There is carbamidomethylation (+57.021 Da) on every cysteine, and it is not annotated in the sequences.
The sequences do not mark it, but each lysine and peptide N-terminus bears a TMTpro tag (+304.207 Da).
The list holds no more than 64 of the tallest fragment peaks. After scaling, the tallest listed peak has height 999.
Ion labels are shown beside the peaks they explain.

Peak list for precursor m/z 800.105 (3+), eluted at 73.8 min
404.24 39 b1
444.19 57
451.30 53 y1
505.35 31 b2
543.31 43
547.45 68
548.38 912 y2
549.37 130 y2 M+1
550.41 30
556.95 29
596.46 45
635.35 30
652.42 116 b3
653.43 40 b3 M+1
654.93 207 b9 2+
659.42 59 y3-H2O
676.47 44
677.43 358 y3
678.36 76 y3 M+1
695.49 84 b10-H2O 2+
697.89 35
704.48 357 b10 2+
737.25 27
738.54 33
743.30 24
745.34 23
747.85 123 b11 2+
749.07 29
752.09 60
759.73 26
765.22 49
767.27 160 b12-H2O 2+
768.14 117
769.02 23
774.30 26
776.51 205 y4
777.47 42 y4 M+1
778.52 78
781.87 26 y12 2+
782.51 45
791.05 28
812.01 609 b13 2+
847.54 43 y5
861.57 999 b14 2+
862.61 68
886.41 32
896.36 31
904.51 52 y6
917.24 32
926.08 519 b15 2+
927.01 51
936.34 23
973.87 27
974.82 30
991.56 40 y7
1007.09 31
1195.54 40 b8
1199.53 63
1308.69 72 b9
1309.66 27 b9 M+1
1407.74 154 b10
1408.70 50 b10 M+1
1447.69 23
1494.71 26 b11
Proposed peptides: {"VTFPSDEDIVSGAVEPK": 0.99}
Modifications: only the fixed ones | Calculated mass: 2397.2925 Da | Matched intensity: 80%

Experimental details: Origin (species): Homo sapiens. Retina punches were lysed in SDS/TEAB by bead beating and sonication, then S-Trap trypsin digested and TMTpro 16-plex labelled. The mixture was split into 20 online high-pH fractions, then run on low-pH 140-min RP LC on an Orbitrap Eclipse with SPS-MS3. Experimental condition: material: retina (macular punch inferior to fovea); mixed in multiplex: post-mortem interval 12 h and 18 h, 7 donors; fraction: high pH fraction 23% acetonitrile. Digestion: trypsin. The mass spectrometer used was Orbitrap Eclipse, with CID as the fragmentation method. The fragment scans are low resolution (about ±0.5 m/z).